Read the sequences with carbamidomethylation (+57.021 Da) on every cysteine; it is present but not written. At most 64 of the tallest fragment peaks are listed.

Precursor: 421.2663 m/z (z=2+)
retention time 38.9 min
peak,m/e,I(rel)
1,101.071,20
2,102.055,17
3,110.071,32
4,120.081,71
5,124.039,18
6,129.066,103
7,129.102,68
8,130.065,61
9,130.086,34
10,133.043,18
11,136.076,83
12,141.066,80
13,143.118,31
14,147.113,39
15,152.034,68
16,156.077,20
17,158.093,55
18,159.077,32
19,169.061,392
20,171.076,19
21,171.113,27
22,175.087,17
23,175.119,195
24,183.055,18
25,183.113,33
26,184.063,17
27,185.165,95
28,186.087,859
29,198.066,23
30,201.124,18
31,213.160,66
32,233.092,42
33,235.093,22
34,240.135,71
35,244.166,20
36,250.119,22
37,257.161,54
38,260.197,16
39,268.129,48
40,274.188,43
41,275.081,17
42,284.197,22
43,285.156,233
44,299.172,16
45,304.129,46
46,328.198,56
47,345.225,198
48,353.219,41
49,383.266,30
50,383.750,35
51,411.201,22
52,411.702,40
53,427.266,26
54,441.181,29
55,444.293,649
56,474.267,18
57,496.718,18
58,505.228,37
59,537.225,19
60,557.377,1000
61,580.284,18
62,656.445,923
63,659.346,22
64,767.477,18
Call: GQVIVAVR
Posterior probability: 99%
Next best: none close
Formula: C37H68N12O10
Theoretical neutral mass: 840.5181 Da
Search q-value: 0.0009
Neutral mass: 840.518 Da
Explained peaks: 101.071 is immonium Q, 143.118 is VA-CO internal, 158.093 is a2, 169.061 is b2-NH3, 171.113 is VA internal, 175.119 is y1, 185.165 is VI-CO internal, 186.087 is b2, 213.160 is VI internal, 257.161 is a3, 268.129 is b3-NH3, 274.188 is y2, 284.197 is IVA internal, 285.156 is b3, 328.198 is y3-NH3, 345.225 is y3, 383.266 is VIVA internal, 427.266 is y4-NH3, 444.293 is y4, 557.377 is y5, 656.445 is y6, 767.477 is y7-NH3

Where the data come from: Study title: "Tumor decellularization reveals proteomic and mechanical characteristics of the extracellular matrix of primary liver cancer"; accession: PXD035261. Sample source (organism): Homo sapiens. Protein digestion was performed with trypsin. Fragmentation: HCD; instrument: Orbitrap Fusion Lumos.